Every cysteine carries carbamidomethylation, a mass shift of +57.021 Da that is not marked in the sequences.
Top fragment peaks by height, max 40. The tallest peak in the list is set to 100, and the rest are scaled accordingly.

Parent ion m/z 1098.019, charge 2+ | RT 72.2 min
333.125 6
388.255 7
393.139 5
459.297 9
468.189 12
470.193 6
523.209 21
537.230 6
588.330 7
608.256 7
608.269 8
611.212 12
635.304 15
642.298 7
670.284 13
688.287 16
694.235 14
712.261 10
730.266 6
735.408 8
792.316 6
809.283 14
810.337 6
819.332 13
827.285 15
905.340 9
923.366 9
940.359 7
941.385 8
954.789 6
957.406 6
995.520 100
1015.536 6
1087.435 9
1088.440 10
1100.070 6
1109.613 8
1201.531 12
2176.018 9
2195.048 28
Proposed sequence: MSNYDTDLFIPYFQ(+0.98)AIQK
Reliability: firm
Next best: none
Explained intensity: 48%
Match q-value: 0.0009
Assignments: b3 333.125, y3 388.255, internal-NYD 393.139, y4 459.297, internal-PYFQ(+0.98) 537.230, y5 588.330, internal-PYFQ(+0.98)A 608.269, b5 611.212, b6 712.261, y6 735.408, b7-H2O 809.283, b7 827.285, b8 940.359, y8 995.520, b9 1087.435, b9 iso1 1088.440

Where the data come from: The sample was digested using trypsin. Instrument used: timsTOF Pro.